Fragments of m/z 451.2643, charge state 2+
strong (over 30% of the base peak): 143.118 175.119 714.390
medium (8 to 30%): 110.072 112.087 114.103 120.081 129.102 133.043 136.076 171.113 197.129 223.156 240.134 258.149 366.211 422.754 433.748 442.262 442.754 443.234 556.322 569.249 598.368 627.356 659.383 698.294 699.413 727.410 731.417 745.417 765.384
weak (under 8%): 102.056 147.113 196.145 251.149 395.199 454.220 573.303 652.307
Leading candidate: GLSAIRER
Confidence: very strong
PTMs: none; Elemental formula: C37H68N14O12; Calculated monoisotopic mass: 900.5141 Da; Matched intensity: 63%; Bonds covered: 5 of 7; Protein match: Apolipoprotein E (APOE, P02649); Residues: 191-198; Organism: Homo sapiens; Residues whose order the peaks leave open: S3-I5
Interpreted peaks:
102.056,immonium E
112.087,immonium R-NH3
143.118,a2
171.113,b2
175.119,y1
240.134,b3-H2O
366.211,y6++
422.754,y7++
442.262,b5
442.754,parent-NH3++
443.234,y3-NH3
556.322,y4-NH3
598.368,b6
627.356,y5-NH3
699.413,a7
714.390,y6-NH3
727.410,b7
731.417,y6

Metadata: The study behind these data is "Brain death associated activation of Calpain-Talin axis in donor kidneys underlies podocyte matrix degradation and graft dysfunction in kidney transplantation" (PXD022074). Species sampled: Homo sapiens. Experimental condition: run type: fraction series; material: kidney cortex biopsy, pooled; fraction: gel slice 16. Digestion protease: trypsin. The mass spectrometer was Q Exactive HF.